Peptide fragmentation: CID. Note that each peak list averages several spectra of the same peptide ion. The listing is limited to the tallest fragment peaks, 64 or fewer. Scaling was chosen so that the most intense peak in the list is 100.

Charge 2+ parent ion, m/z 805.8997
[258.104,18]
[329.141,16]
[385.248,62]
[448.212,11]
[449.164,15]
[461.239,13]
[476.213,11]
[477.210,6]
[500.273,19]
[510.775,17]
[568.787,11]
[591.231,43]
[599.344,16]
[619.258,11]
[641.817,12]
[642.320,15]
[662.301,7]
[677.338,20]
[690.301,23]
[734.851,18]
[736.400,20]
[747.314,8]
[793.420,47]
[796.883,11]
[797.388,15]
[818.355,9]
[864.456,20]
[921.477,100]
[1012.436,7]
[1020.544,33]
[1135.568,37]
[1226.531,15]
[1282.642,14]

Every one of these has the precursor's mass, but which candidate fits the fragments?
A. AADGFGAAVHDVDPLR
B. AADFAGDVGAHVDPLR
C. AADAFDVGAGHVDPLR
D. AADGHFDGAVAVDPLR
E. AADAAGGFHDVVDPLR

Result: C, AADAFDVGAGHVDPLR.

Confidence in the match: very high, 99%
Annotated peaks: b(3) at 258.104; b(4) at 329.141; y(3) at 385.248; a(5) at 448.212; int(DAFD) at 449.164; y(9)^2+ at 461.239; b(5) at 476.213; b(5) 13C at 477.210; y(4) at 500.273; y(10)^2+ at 510.775; b(6) at 591.231; y(5) at 599.344; y(12)^2+ at 641.817; y(12)^2+ 13C at 642.320; a(7) at 662.301; y(13)^2+ at 677.338; b(7) at 690.301; y(14)^2+ at 734.851; y(6) at 736.400; b(8) at 747.314; y(7) at 793.420; p-H2O^2+ at 796.883; p-H2O^2+ 13C at 797.388; b(9) at 818.355; y(8) at 864.456; y(9) at 921.477; b(11) at 1012.436; y(10) at 1020.544; y(11) at 1135.568; b(13) at 1226.531; y(12) at 1282.642